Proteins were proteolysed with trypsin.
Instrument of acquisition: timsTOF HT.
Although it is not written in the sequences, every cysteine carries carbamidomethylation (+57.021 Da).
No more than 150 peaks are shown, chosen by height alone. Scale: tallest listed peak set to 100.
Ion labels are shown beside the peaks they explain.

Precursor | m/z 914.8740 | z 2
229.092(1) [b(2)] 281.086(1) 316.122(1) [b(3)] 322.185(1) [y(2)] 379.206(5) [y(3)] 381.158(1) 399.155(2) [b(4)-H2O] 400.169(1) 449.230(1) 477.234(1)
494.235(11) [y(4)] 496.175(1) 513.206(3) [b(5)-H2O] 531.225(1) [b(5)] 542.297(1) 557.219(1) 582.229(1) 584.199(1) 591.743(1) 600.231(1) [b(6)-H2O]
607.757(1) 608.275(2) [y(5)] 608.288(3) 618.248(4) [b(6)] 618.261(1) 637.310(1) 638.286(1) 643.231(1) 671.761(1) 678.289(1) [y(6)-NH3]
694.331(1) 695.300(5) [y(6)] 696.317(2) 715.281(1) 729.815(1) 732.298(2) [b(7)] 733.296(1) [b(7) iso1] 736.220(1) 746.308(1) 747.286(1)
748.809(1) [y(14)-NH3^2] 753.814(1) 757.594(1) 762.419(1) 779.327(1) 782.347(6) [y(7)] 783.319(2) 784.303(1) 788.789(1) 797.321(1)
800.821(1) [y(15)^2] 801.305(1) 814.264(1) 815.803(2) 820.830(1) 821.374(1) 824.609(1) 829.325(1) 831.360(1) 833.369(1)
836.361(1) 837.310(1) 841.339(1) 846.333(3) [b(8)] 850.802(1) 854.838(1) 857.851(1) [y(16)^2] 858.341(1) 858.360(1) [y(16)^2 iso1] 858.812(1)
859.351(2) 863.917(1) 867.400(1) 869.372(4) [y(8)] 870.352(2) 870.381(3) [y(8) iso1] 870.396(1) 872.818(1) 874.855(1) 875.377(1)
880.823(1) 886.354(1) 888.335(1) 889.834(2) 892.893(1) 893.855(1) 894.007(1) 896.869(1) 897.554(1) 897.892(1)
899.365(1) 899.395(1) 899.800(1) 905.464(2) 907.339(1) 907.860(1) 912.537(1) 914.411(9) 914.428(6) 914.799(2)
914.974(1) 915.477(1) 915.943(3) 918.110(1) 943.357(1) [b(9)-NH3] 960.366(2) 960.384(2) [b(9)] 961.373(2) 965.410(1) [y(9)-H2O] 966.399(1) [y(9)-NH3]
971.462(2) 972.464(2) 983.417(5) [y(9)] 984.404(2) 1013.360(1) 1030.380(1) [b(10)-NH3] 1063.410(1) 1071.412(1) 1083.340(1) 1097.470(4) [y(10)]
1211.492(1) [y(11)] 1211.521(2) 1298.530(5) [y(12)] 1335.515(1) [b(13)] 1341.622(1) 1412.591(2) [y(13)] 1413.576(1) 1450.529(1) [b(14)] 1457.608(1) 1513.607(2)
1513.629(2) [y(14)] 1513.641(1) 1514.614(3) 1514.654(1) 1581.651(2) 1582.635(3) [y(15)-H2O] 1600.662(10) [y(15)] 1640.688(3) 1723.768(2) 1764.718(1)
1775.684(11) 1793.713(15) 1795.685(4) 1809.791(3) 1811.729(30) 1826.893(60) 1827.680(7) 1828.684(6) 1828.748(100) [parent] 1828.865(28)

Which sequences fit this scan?
NNSTNSNNNSSSNN(+0.98)GFR (99%)

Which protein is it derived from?
Translation initiation factor IF-2 (D1632_09330, A0A3M7LAM7), residues 133 to 149.

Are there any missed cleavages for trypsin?
None.